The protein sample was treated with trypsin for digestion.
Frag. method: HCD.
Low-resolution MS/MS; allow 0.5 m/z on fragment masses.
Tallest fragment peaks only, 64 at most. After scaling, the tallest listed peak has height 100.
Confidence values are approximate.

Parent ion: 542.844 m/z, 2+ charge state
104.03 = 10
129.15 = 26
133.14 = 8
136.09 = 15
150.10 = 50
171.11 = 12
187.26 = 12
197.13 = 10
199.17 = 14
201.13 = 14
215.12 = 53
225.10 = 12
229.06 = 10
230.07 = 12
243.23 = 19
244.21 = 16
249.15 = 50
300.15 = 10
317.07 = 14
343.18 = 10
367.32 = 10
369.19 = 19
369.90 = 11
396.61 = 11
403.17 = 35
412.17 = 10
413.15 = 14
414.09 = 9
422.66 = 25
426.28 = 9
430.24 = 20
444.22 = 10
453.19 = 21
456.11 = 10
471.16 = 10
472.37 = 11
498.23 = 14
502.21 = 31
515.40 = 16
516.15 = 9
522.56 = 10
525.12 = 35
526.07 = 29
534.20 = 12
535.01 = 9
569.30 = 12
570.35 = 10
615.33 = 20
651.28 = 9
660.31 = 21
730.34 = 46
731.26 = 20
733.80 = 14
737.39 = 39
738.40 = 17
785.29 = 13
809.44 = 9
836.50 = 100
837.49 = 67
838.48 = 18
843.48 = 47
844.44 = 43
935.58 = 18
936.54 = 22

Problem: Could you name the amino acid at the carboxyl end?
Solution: It is methionine (M).

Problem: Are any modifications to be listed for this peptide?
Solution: No, there is none to report.

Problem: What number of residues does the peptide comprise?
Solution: Its length is 10 residues.

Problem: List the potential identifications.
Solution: KLTLLPAVVM (99%)

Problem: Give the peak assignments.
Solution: 836.50 -> b8, 837.49 -> b8 13C, 150.10 -> y1, 249.15 -> y2, 843.48 -> y8, 737.39 -> b7, 935.58 -> b9, 738.40 -> b7 13C, 569.30 -> b5, 225.10 -> b2-NH3, 343.18 -> b3, 104.03 -> imm M

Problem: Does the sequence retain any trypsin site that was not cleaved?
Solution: The count is 1, after K1.

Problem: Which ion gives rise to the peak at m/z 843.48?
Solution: The annotation at m/z 843.48 is y8, which stands for the last 8 residues (TLLPAVVM), charge 1+.

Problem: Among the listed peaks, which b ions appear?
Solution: b3, b5, b7, b8 and b9.